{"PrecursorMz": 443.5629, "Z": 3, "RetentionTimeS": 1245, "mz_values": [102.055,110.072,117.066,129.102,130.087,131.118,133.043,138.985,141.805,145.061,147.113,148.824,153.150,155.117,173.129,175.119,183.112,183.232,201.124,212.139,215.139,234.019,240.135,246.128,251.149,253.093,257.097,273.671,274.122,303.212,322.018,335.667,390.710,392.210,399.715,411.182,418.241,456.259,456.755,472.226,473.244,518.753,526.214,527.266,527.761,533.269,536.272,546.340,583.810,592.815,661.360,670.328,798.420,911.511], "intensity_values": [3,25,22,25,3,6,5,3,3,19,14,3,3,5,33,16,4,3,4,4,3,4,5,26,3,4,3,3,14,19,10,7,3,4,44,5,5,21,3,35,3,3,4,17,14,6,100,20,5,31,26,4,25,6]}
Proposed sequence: GSIC[Carbamidomethyl]LHDKDRK
Certainty: 99%
Matched intensity: 80%; Cleavages seen: 9 of 10; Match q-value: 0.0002; Protein's organism: Homo sapiens
Fragment ions: 536.272 (y8²⁺), 399.715 (y6²⁺), 173.129 (SI-CO internal), 592.815 (y9²⁺), 661.360 (y5), 246.128 (IC[Carbamidomethyl]-CO internal), 110.072 (immonium H), 798.420 (y6), 129.102 (y1-H2O), 117.066 (a2), 456.259 (y7²⁺), 546.340 (y4), 303.212 (y2), 145.061 (b2), 527.266 (y8-H2O²⁺), 527.761 (y8-NH3²⁺), 147.113 (y1), 274.122 (IC[Carbamidomethyl] internal), 911.511 (y7), 583.810 (y9-H2O²⁺), 411.182 (C[Carbamidomethyl]LH internal), 240.135 (b3-H2O), 133.043 (immonium C(cam)), 418.241 (y3), 253.093 (HD internal), 201.124 (SI internal), 183.112 (SI-H2O internal), 390.710 (y6-H2O²⁺), 130.087 (y1-NH3), 273.671 (y4²⁺), 251.149 (LH internal)

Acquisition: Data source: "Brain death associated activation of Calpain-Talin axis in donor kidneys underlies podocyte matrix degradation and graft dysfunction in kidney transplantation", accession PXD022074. The sample originates from Homo sapiens. Experimental condition: run type: fraction series; material: kidney cortex biopsy, pooled; fraction: gel slice 17. Protease used: trypsin. Acquired on Q Exactive HF.